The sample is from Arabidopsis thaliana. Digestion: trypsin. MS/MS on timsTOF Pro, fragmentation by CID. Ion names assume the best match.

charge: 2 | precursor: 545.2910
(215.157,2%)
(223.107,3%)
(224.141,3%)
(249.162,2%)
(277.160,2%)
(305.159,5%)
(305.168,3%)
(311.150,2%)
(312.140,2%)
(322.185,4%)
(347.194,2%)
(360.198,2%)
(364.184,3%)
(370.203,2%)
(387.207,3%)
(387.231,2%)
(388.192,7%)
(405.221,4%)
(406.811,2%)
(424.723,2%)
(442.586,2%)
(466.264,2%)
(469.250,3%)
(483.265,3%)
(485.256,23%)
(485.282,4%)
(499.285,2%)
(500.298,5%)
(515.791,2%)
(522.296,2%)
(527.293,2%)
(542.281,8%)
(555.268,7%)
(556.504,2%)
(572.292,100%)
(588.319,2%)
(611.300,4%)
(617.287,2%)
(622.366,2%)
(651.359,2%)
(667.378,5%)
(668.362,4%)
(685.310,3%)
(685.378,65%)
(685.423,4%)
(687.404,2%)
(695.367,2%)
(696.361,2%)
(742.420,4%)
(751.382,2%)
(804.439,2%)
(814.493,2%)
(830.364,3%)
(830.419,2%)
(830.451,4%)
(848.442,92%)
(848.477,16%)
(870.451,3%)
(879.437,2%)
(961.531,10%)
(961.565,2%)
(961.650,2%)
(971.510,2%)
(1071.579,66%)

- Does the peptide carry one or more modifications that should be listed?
  No, there is none to report.

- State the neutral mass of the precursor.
  1088.567 Da. Working: subtract the proton mass 1.00728 from the m/z, then multiply by 2.

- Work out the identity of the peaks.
  y2 at 322.185, y3 at 485.256, y4 at 572.292, y5 at 685.378, y6 at 848.442, y6²⁺ at 424.723, y7 at 961.531, b3 at 405.221, y2-NH3 at 305.159, y4-NH3 at 555.268, y5-H2O at 667.378, y5-NH3 at 668.362, y6-H2O at 830.419, b2-H2O at 224.141, b3-H2O at 387.207, b3-NH3 at 388.192, b4-H2O at 500.298, b5-NH3 at 588.319, b6-NH3 at 751.382, int(LY-CO) at 249.162, int(LY) at 277.160

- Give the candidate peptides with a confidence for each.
  1. QLYLSYFR (almost certain, 99%)

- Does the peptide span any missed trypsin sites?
  Count: 0.

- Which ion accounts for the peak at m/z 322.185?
  What appears at m/z 322.185 is y2, namely the last 2 residues (FR), charge 1+.

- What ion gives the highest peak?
  The ion y4 accounts for m/z 572.292: the last 4 residues (SYFR), charge 1+.

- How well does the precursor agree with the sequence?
  From the calculated m/z, 545.2900, an error of +1.8 ppm follows.